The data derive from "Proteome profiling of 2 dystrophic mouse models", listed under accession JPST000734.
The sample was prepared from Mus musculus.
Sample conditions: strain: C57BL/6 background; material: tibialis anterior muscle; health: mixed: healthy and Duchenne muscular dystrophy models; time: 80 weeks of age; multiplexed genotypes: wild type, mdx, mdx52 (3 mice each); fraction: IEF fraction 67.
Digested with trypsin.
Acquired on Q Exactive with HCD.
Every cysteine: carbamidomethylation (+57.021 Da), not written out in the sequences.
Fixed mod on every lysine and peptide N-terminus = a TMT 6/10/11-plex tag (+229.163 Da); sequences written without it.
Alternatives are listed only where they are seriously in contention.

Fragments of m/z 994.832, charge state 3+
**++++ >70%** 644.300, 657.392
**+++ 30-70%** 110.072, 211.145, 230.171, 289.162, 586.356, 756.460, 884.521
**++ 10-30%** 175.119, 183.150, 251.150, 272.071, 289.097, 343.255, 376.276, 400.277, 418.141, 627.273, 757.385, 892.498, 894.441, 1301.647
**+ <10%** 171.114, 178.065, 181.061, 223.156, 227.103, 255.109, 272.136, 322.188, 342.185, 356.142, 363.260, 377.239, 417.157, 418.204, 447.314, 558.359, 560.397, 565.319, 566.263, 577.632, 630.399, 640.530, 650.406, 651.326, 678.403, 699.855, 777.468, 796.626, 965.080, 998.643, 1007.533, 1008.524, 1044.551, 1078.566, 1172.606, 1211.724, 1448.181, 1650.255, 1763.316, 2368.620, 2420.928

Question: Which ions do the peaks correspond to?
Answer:
mz,ion
110.072,imm(H)
171.114,internal AV
175.119,y1
183.150,internal PL-CO
211.145,internal PL
223.156,internal LH-CO
227.103,internal EP
230.171,cleaved tag
251.150,internal LH
272.136,y2-NH3
289.097,internal QC
289.162,y2
322.188,internal ALH
342.185,internal PLM
343.255,b1
400.277,b2
417.157,internal QCQ
418.141,internal CQE
418.204,y3
558.359,a3
586.356,b3
627.273,y5-NH3
644.300,y5
657.392,b4
756.460,b5
757.385,y6
884.521,b6
894.441,y7
1007.533,y8
1044.551,b7
1078.566,y9
1172.606,b8
1301.647,b9

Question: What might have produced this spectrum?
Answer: LGWAVQCQEPLMMMALHIPEENR, near certain, 99%